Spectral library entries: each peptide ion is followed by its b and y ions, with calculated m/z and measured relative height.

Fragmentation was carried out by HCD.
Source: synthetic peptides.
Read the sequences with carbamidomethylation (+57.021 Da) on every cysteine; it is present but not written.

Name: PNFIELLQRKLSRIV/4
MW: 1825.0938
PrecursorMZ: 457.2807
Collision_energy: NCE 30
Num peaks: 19
118.086 4 y1
212.103 21 b2
359.171 32 b3
371.580 9 y9^3
409.275 9 y10^3
436.295 6 y7^2
452.289 6 y11^3
472.255 15 b4
474.303 10 y4
500.325 70 y8^2
539.007 9 y13^3
556.867 100 y9^2
577.021 6 y14^3
587.388 5 y5
601.298 22 b5
613.409 64 y10^2
677.930 58 y11^2
714.382 6 b6
734.472 29 y12^2

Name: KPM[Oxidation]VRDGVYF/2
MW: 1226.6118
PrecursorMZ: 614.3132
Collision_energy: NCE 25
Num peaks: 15
166.086 27 y1
226.155 14 b2
329.150 46 y2
372.197 14 b6^2
450.242 23 b8^2
485.239 7 y4
531.774 100 b9^2
550.266 92 y9^2
743.387 14 b6
756.367 7 y6
855.436 13 y7
899.477 22 b8
1002.471 28 y8
1062.540 12 b9
1099.524 97 y9

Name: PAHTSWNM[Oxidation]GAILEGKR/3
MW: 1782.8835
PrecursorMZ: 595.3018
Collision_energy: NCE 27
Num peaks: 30
169.097 8 b2
175.119 17 y1
301.685 12 y5^2
306.156 12 b3
358.227 17 y6^2
360.235 21 y3
397.683 21 b7^2
407.204 8 b4
422.256 12 y8^2
471.200 17 b8^2
489.278 42 y4
494.236 8 b5
495.774 12 y9^2
499.711 42 b9^2
535.230 46 b10^2
552.795 8 y10^2
591.772 12 b11^2
602.362 100 y5
645.835 8 y11^2
680.315 4 b6
689.351 21 y12^2
715.446 75 y6
739.875 33 y13^2
786.483 12 y7
794.358 12 b7
808.404 21 y14^2
843.505 42 y8
843.923 8 y15^2
998.415 4 b9
1069.452 17 b10

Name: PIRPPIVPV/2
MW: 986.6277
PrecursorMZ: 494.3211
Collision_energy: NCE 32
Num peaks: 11
118.086 1 y1
215.139 100 y2
232.653 2 b4^2
281.179 4 b5^2
314.207 2 y3
337.721 5 b6^2
367.245 10 b3
387.255 2 b7^2
674.435 26 b6
773.503 63 b7
777.498 1 y7

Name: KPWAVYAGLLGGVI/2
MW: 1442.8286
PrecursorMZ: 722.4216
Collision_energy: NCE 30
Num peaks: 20
132.102 17 y1
226.155 8 b2
231.170 29 y2
345.213 8 y4
437.235 6 b8^2
458.297 5 y5
483.271 11 b4
493.777 21 b9^2
550.319 6 b10^2
578.829 17 b11^2
582.340 18 b5
607.340 14 b12^2
745.403 9 b6
816.440 12 b7
873.462 33 b8
986.546 84 b9
1099.630 44 b10
1156.651 14 b11
1213.673 100 b12
1312.741 9 b13

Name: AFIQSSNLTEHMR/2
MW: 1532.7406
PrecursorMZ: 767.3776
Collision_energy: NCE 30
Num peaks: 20
175.119 13 y1
219.113 64 b2
306.159 11 y2
332.197 20 b3
443.218 20 y3
460.255 4 b4
537.753 7 y9^2
547.287 4 b5
572.261 13 y4
601.783 18 y10^2
658.325 29 y11^2
673.309 29 y5
731.859 4 y12^2
786.393 14 y6
861.446 3 b8
900.436 20 y7
987.468 37 y8
1074.500 100 y9
1202.558 58 y10
1315.642 12 y11

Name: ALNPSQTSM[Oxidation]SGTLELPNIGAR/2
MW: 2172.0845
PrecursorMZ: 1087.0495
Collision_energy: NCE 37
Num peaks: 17
175.119 22 y1
185.128 17 b2
246.156 5 y2
299.171 12 b3
303.178 27 y3
416.262 4 y4
530.305 5 y5
627.357 100 y6
740.441 39 y7
869.484 21 y8
982.568 18 y9
1083.616 9 y10
1140.637 21 y11
1227.669 25 y12
1374.705 4 y13
1461.737 5 y14
1562.784 4 y15

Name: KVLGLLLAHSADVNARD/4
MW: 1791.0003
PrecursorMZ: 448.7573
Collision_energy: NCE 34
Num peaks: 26
134.045 25 y1
228.171 12 b2
238.117 2 y4^2
290.146 9 y2
341.255 7 b3
361.183 57 y3
398.276 30 b4
473.316 6 b9^2
475.226 100 y4
492.728 37 y9^2
511.360 70 b5
516.832 5 b10^2
522.286 4 y15^3
528.247 16 y10^2
574.294 16 y5
584.789 21 y11^2
609.864 51 b12^2
624.444 20 b6
641.331 6 y12^2
689.321 10 y6
737.528 2 b7
760.358 12 y7
808.565 6 b8
847.390 37 y8
984.449 4 y9
1055.486 2 y10

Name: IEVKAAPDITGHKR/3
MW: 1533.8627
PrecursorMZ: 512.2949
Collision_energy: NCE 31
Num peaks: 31
175.119 32 y1
220.640 6 y3^2
243.134 95 b2
249.151 13 y4^2
299.675 35 y5^2
303.214 10 y2
342.202 8 b3
356.217 39 y6^2
412.729 6 b8^2
413.730 3 y7^2
440.273 15 y3
462.257 79 y8^2
469.271 11 b9^2
470.297 3 b4
497.294 53 y4
497.775 29 y9^2
519.795 2 b10^2
533.294 52 y10^2
541.334 8 b5
597.341 74 y11^2
598.342 90 y5
612.372 18 b6
646.875 100 y12^2
680.883 2 b13^2
711.426 26 y6
824.451 35 b8
826.453 13 y7
923.506 39 y8
937.535 5 b9
994.543 10 y9
1065.580 13 y10

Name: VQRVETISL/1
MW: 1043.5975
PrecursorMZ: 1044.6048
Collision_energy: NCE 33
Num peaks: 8
228.134 44 b2
384.235 56 b3
483.304 18 b4
612.346 100 b5
713.394 24 b6
817.478 24 y7
826.478 33 b7
913.510 37 b8